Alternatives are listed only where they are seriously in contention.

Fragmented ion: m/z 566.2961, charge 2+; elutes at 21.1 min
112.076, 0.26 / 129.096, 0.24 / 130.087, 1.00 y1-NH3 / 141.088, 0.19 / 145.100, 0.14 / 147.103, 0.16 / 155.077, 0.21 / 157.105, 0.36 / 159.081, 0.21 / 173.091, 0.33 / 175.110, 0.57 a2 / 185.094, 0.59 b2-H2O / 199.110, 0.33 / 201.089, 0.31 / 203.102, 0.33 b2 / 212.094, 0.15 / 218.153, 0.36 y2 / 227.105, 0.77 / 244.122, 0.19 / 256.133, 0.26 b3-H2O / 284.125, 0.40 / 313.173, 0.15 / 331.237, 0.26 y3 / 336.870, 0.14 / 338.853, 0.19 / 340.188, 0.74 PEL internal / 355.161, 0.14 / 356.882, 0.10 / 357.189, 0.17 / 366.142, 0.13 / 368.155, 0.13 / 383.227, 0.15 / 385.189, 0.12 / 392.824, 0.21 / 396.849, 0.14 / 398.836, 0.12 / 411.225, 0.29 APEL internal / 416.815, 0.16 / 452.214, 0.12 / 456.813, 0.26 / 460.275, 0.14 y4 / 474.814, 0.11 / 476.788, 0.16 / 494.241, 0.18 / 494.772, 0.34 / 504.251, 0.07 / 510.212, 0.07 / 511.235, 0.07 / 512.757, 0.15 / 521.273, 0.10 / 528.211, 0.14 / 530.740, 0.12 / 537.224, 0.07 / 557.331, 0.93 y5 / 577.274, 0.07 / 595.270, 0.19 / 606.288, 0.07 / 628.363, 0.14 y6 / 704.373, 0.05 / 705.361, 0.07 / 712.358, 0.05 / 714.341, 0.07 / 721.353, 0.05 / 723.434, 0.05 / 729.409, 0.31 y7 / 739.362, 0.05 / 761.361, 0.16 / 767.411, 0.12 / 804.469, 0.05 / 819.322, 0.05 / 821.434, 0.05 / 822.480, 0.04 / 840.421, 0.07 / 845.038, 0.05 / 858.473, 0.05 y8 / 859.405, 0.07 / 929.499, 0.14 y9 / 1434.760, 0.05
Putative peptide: TTAETAPELAK 99%
Modifications: none; Formula: C48H82N12O19; Precursor mass error: -3.8 ppm; Intensity explained: 39%; Bond coverage: 8 of 10; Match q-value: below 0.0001; Protein: Peptide chain release factor 3 (prfC, Q8NRW2); Location: 497-507; Protein's organism: Corynebacterium glutamicum; Neutral mass: 1130.578 Da; Order not shown by the fragments: A10-K11

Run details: The sample derives from Corynebacterium glutamicum ATCC 13032. The sample: strain: ATCC 13032; genotype: wild type; material: cells; medium: glucose minimal medium; time: late exponential phase; treatment: regular iron; dose: 36 µM iron. Enzyme: trypsin. The spectra were recorded on TripleTOF 6600.